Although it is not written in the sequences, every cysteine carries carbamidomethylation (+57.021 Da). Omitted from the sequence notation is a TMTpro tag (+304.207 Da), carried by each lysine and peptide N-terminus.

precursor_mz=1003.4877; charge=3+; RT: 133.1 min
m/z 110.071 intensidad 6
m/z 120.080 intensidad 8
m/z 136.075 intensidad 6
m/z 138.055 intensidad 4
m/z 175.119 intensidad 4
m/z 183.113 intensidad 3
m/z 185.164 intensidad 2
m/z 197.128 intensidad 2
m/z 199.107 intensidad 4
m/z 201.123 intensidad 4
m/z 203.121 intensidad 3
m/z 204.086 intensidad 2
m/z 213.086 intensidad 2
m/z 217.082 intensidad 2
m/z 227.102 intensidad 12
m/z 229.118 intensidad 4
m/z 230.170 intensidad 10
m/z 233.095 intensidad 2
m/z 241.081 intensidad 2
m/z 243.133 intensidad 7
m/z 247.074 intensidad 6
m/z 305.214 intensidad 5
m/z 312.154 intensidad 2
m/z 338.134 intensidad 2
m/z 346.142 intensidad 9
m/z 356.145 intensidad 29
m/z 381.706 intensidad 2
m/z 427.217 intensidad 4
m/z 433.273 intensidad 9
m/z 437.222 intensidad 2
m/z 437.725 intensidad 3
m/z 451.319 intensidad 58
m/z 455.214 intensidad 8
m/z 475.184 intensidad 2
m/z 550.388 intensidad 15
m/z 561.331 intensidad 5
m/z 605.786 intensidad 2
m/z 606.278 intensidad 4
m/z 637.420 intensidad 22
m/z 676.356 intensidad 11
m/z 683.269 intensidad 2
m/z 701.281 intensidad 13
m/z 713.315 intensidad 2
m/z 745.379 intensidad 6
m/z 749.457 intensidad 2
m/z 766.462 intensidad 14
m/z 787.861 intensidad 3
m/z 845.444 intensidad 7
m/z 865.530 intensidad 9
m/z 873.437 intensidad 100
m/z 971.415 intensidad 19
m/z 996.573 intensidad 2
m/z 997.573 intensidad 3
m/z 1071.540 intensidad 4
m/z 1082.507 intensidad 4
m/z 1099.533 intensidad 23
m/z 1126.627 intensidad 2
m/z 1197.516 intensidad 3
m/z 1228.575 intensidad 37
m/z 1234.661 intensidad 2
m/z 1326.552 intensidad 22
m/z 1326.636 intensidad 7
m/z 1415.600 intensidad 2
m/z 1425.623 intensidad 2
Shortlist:
- QQDS[Phospho]QPEEVMDVLEMVESVK - very high
Modifications: phosphorylation on S4
Theoretical neutral mass: 3007.4417 Da
Error: -0.1 ppm
Cleavages seen: 13 of 19
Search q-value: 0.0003
Protein: Pinin (Pnn, O35691)
Protein's organism: Mus musculus
Observed mass: 3007.441 Da
What each peak is:
451.319	y1
550.388	y2
637.420	y3
766.462	y4
865.530	y5
996.573	y6
433.273	b1
561.331	b2
676.356	b3
971.415	b5
1197.516	b7
1326.552	b8
1425.623	b9
745.379	b4-H3PO4
873.437	b5-H3PO4
1099.533	b7-H3PO4
1228.575	b8-H3PO4
199.107	internal-PE-CO
201.123	internal-EV-CO
217.082	internal-ES
227.102	internal-PE
229.118	internal-EV
243.133	internal-LE
247.074	internal-MD
338.134	internal-PEE-H2O
346.142	internal-VMD
356.145	internal-PEE
455.214	internal-PEEV
475.184	internal-EVMD
701.281	internal-PEEVMD
305.214	intact tag

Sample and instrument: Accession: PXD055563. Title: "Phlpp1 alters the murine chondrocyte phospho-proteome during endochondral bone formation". The sample comes from Mus musculus. Experimental condition: material: chondrocytes; extract: phosphopeptide enriched (Fe-NTA); fraction: 02. Protease for the digest: trypsin. Measurements were performed with Orbitrap Fusion Lumos as the instrument.